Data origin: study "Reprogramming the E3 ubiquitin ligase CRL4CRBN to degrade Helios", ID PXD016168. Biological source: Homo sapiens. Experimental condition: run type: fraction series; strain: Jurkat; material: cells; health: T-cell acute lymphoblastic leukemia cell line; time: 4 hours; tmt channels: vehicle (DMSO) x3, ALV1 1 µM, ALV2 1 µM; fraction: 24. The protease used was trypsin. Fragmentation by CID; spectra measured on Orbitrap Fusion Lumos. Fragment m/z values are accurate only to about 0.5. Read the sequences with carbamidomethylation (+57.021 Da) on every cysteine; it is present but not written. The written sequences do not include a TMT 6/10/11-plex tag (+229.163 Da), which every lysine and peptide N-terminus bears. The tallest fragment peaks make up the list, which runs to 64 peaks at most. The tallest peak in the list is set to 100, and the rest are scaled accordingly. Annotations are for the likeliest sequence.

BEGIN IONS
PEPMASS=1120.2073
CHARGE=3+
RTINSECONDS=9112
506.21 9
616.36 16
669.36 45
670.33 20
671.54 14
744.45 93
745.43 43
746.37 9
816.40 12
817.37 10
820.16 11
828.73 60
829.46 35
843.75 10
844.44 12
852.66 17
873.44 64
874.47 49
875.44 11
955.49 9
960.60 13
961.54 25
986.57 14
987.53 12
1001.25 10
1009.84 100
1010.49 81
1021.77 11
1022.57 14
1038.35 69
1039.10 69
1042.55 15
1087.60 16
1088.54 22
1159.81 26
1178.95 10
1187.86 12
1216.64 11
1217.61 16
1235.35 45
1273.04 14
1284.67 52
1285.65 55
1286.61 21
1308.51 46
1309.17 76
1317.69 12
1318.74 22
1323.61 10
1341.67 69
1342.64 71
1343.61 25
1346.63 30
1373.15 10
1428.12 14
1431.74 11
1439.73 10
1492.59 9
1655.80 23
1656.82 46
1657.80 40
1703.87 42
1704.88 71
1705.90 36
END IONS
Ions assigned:
1009.84 → y18²⁺
744.45 → b5
1342.64 → b13 iso1
1341.67 → b13
1038.35 → y19²⁺
873.44 → y7
828.73 → y14²⁺
1284.67 → b12
1308.51 → y26²⁺
669.36 → y5
745.43 → b5 iso1
1703.87 → b17
1655.80 → y14
670.33 → y5 iso1
852.66 → b17²⁺
1087.60 → y9
616.36 → b4
1042.55 → b9
986.57 → y8
816.40 → y6
1317.69 → y11
1021.77 → b20²⁺
1216.64 → y10
1323.61 → b13-H2O
955.49 → b8
506.21 → y4
Candidate sequences:
#1 GEAEQPGGSGGQGPPPAPQLTETLGFYESDR: 99%
Elemental formula: C142[13C]4H221N38[15N]O52; Theoretical neutral mass: 3357.5952 Da; Error: +1.4 ppm; Share of listed intensity explained: 49%; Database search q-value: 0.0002; Protein: Transmembrane anterior posterior transformation protein 1 homolog (TAPT1, Q6NXT6); Protein's organism: Homo sapiens; Neutral mass: 3357.600 Da